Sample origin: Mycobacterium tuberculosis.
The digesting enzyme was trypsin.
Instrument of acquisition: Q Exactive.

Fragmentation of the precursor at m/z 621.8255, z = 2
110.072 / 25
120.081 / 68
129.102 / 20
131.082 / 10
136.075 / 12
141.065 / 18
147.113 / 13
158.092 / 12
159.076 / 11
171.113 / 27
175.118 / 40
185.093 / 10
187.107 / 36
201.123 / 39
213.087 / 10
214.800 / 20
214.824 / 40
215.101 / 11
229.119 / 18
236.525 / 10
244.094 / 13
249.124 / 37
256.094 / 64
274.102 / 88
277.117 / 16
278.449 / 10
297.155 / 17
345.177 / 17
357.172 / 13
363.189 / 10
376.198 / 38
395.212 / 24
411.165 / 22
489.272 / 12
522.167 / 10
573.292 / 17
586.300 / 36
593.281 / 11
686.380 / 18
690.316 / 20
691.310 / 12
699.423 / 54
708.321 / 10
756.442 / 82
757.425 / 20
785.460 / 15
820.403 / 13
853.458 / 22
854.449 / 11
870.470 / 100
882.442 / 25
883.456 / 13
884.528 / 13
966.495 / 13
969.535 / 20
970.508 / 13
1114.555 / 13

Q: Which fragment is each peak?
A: 131.082 = a2, 141.065 = b2-H2O, 158.092 = y1-NH3, 159.076 = b2, 175.118 = y1, 187.107 = internal-DV-CO, 215.101 = internal-DV, 256.094 = b3-H2O, 274.102 = b3, 376.198 = y3, 489.272 = y4, 586.300 = y11++, 699.423 = y6, 756.442 = y7, 853.458 = y8-NH3, 870.470 = y8, 969.535 = y9

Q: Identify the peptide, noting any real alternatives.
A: ASDVNGPLINSR 99%